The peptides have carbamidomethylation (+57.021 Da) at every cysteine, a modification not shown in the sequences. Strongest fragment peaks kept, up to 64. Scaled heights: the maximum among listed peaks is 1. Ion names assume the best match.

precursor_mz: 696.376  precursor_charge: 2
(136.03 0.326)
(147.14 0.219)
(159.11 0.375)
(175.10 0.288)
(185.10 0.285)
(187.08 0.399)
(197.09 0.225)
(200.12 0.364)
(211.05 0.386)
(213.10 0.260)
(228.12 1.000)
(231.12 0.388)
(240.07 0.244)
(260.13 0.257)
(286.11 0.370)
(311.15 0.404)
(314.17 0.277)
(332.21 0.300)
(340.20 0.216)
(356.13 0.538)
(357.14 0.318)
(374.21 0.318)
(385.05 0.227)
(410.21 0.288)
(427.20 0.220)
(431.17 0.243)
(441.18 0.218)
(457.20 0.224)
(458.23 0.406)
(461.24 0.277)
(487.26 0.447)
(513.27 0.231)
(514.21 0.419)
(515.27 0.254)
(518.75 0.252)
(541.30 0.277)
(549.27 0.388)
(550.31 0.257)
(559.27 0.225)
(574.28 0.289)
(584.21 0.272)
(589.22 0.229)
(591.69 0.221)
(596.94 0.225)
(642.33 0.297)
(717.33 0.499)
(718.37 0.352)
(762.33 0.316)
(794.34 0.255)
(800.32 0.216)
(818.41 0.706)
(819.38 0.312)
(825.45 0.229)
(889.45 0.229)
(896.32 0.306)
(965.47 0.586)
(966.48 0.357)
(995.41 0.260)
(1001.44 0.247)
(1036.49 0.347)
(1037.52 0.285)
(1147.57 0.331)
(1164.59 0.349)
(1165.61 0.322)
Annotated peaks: 147.14 y1, 200.12 a2, 211.05 b2-NH3, 228.12 b2, 260.13 y2, 356.13 b3, 374.21 y3, 410.21 b4-NH3 or y7(2+), 427.20 b4, 487.26 y4, 518.75 y9(2+), 574.28 b5, 717.33 y6, 818.41 y7, 819.38 y7 isotope, 965.47 y8, 966.48 y8 isotope, 1001.44 b9-NH3, 1036.49 y9, 1037.52 y9 isotope, 1164.59 y10, 1165.61 y10 isotope
Interpretation: VQQAFTTELNLK - 0.90
Elemental formula: C62H102N16O20; Intensity explained: 42%; From protein: Sodium/hydrogen exchanger (Tery_0859, Q117Q7); Position in protein: 513-524; Measured neutral mass: 1390.737 Da

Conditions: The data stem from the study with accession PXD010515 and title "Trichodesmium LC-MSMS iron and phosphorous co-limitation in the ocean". Sample organism: Trichodesmium erythraeum IMS101. Sample conditions: strain: IMS101. The digest was prepared with trypsin. The data come from Orbitrap Fusion. Fragment m/z values are accurate only to about 0.5.